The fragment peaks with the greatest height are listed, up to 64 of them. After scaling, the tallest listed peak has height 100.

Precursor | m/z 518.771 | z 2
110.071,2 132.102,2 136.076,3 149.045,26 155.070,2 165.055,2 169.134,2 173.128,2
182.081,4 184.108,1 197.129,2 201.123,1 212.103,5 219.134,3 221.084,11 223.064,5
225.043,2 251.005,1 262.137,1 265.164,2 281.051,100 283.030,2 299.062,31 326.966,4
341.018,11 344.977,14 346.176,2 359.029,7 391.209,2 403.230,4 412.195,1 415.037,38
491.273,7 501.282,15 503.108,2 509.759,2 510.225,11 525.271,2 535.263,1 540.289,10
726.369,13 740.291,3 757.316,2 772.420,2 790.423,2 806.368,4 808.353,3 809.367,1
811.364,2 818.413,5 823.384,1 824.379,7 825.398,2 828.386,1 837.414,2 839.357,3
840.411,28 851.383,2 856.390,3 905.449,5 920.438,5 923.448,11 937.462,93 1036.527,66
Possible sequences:
#1 VPNWHRDL: 99%
Calculated monoisotopic mass: 1035.5250 Da | Share of listed intensity explained: 38% | Bond coverage: 6 of 7 | From protein: GTP-binding nuclear protein Ran (RAN, P62826) | Protein positions: 101-108 | Species: Homo sapiens | Observed mass: 1035.527 Da | Order taken from the database: R6-D7
Matched peaks:
- imm(H), 110.071
- y1, 132.102
- a2, 169.134
- b2, 197.129
- y4-NH3(2+), 262.137
- y3, 403.230
- y6-NH3(2+), 412.195
- y4, 540.289
- y5, 726.369
- int(PNWHRD), 806.368
- y6-NH3, 823.384
- y6, 840.411
- y7-NH3, 920.438
- y7, 937.462
- prec, 1036.527

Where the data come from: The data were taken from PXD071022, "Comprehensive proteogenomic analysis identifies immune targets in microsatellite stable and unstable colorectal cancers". The origin of the sample is Homo sapiens. Sample details: material: primary tumor tissue (colon); clinical group: colorectal adenocarcinoma; extract: HLA class I peptides (W6/32 immunoprecipitation). The peptides under study were measured in the absence of a protease digestion step. Spectrometer: Orbitrap Ascend.